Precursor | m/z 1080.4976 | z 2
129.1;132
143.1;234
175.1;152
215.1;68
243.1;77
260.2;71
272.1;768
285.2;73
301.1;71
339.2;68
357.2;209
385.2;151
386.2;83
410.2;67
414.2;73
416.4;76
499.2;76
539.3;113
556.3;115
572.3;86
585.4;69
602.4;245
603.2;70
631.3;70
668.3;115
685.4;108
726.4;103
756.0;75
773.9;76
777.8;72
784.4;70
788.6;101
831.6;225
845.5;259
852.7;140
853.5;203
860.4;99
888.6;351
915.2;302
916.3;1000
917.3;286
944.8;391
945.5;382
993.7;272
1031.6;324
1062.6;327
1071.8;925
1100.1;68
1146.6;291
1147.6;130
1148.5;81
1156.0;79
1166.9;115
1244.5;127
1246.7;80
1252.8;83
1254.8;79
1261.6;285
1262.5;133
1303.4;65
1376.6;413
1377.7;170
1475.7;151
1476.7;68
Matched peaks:
260.2: y2+ +LK
416.4: y3+ +R
602.4: y4+ +W
788.6: y6+ +GE
845.5: y7+ +G
1031.6: y9+ +DA
1146.6: y10+ +D
1261.6: y11+ +D
631.3: y11++
1376.6: y12+ +D
1475.7: y13+ +V
831.6: y15++ +GE
888.6: y16++ +N
944.8: y17++ +I
143.1: b2+ +AA
272.1: b3+ +E
385.2: b4+ +I
499.2: b5+ +N
556.3: b6+ +G
685.4: b7+ +E
784.4: b8+ +V
1244.5: b12+
129.1: y1-H2O+
243.1: y2-NH3+
585.4: y4-NH3+
539.3: b6-NH3+
668.3: b7-NH3+
357.2: a4+
1071.8: p-H2O++
603.2: y4+ M+1
1147.6: y10+ M+1
1262.5: y11+ M+1
1377.7: y12+ M+1
1476.7: y13+ M+1
Top hit: AAEINGEVDDDDAGGEWRLK [0.99]
PTMs: none
Calculated mass: 2158.9767 Da
Precursor mass error: +1.8 ppm

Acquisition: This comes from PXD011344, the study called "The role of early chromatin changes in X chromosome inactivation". organism=Mus musculus. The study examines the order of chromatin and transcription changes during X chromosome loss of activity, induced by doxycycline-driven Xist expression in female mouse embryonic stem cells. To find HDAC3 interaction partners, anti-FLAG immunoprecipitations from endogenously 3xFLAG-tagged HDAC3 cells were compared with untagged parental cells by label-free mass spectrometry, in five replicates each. The sample: strain: TX1072 female embryonic stem cell line or derived clone; material: embryonic stem cell nuclear extract; extract: anti-FLAG immunoprecipitation, on-bead digest. The proteins underwent trypsin digestion. MS/MS on Orbitrap Fusion, fragmentation by HCD. Low-resolution MS/MS; allow 0.5 m/z on fragment masses.